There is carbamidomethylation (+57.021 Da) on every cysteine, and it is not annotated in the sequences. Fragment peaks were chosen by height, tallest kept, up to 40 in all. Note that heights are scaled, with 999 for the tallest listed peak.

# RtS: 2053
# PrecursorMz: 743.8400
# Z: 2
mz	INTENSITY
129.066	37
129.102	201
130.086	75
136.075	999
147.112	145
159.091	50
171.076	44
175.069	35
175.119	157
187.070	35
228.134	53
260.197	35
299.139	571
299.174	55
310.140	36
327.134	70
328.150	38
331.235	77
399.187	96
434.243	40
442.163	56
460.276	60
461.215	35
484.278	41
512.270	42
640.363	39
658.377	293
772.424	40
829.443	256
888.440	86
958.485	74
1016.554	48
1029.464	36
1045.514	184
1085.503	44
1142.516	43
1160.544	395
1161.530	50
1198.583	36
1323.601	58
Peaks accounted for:
  147.112 y1 +K
  260.197 y2 +L
  331.235 y3 +A
  460.276 y4 +E
  658.377 y6 +PT
  772.424 y7 +N
  829.443 y8 +G
  958.485 y9 +E
  1045.514 y10 +S
  1160.544 y11 +D
  1323.601 y12 +Y
  327.134 b2 +YY
  442.163 b3 +D
  129.102 y1-H2O
  130.086 y1-NH3
  640.363 y6-H2O
  299.139 a2
  187.070 internal EG
  310.140 internal PTE-H2O
  328.150 internal PTE
  399.187 internal PTEA
  512.270 internal PTEAL
  136.075 immonium Y
Top hit: YYDSEGNPTEALK
Match confidence: firm, 99%
Formula: C65H95N15O25; Calculated monoisotopic mass: 1485.6624 Da; Mass error: +2.1 ppm; Share of listed intensity explained: 81%; Backbone bonds with an ion: 11 of 12; Neutral mass: 1485.665 Da

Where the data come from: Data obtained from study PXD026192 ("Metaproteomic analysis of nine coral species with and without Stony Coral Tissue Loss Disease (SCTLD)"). The sample: organism: Dichocoenia stokesii; material: coral nubbin (tissue with skeleton). Cleaved with trypsin. Measurements were performed with Orbitrap Fusion Lumos as the instrument.